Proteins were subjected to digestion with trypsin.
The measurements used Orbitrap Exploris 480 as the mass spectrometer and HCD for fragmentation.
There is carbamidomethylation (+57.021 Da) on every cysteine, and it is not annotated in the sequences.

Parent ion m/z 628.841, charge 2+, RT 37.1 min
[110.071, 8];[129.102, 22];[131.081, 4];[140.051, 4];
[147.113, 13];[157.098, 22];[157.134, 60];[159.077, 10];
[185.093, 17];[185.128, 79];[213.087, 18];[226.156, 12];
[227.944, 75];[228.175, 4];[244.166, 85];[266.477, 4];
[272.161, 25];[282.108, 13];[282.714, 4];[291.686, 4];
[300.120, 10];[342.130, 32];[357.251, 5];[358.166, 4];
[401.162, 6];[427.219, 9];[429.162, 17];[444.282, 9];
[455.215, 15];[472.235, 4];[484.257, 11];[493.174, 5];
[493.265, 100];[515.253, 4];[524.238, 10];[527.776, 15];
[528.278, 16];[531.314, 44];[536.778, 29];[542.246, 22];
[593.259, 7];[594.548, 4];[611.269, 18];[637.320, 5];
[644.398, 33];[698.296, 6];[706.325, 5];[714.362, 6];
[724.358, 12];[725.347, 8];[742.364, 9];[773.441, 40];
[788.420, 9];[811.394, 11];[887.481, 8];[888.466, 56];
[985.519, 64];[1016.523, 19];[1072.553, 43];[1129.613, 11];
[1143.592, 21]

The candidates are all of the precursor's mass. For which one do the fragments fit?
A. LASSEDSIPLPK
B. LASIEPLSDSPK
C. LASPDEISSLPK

Chosen: C (LASPDEISSLPK). b and y ions that find a matching peak: 10 for A, 9 for B and 15 for C.

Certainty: 0.99
Peak assignments:
mz,ion
147.113,y1
244.166,y2
357.251,y3
444.282,y4
531.314,y5
644.398,y6
773.441,y7
888.466,y8
985.519,y9
493.265,y9^2
1072.553,y10
536.778,y10^2
1143.592,y11
185.128,b2
272.161,b3
129.102,y1-H2O
226.156,y2-H2O
484.257,y9-H2O^2
527.776,y10-H2O^2
157.134,a2
131.081,internal AS-CO
157.098,internal SP-CO
159.077,internal AS
185.093,internal SP
213.087,internal PD
282.108,internal SPD-H2O
300.120,internal SPD
342.130,internal PDE
429.162,internal SPDE
455.215,internal PDEI
542.246,internal PDEIS
528.278,y10-H2O^2 13C